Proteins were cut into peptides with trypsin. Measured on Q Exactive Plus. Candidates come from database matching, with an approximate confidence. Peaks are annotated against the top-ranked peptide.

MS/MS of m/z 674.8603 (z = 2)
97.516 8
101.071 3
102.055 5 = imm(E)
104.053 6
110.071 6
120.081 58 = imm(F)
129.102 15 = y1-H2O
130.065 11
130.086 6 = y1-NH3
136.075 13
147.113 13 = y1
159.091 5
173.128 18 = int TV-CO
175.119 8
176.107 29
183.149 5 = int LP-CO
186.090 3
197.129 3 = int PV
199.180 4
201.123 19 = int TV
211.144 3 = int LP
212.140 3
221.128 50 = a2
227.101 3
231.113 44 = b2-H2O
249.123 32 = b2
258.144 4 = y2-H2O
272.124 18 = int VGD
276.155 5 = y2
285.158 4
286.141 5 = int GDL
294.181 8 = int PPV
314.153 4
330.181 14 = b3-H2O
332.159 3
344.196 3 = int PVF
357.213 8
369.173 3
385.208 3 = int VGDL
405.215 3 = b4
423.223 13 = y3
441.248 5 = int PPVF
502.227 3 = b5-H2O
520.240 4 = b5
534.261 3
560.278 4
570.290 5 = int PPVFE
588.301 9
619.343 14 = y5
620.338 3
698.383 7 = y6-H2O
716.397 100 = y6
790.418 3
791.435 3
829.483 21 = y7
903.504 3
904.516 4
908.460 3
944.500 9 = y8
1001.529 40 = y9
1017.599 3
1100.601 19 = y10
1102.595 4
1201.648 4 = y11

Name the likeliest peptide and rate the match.
FTVGDLPPVFEK - 99%

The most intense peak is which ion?
The peak at m/z 716.397 is assigned to y6, which represents the last 6 residues (PPVFEK), charge 1+.

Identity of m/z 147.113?
The ion observed at m/z 147.113 is y1. It represents the last residue (K), charge 1+.

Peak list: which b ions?
b2, b4 and b5.